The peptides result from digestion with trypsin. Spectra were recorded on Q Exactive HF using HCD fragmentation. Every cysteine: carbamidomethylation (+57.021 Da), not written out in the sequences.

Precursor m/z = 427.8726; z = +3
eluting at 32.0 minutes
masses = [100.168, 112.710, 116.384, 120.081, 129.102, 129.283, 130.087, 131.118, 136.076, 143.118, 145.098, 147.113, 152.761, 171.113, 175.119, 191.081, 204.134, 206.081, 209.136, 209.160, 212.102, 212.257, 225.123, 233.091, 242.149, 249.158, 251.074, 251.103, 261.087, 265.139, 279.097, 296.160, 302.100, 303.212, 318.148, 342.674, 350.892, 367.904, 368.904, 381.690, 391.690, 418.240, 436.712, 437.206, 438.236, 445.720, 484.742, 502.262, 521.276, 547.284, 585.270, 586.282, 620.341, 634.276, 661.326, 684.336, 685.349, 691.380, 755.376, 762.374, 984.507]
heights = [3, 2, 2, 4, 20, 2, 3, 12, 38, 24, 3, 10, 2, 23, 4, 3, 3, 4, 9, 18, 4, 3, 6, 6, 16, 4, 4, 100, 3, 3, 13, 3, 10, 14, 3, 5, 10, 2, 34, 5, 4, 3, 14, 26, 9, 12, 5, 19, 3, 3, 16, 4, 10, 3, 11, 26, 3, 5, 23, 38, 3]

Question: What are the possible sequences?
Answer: DYLQTNEDRK
Est. probability: 99%

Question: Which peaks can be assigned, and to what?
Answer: y1-H2O 129.10, y1-NH3 130.09, imm. Y 136.08, y1 147.11, int LQ 242.15, a2 251.10, b2-H2O 261.09, y4-H2O²⁺ 265.14, b2 279.10, y2 303.21, y6²⁺ 381.69, y3 418.24, y7-H2O²⁺ 436.71, y7-NH3²⁺ 437.21, y7²⁺ 445.72, y8²⁺ 502.26, y4 547.28, y5 661.33, y6 762.37
Another precursor seems to contribute: VAVM[+15.9949]YAGK (2+, m/z 427.73): b2 171.11, y2 204.13, y4 438.24, y5 585.27, y6 684.34, y7 755.38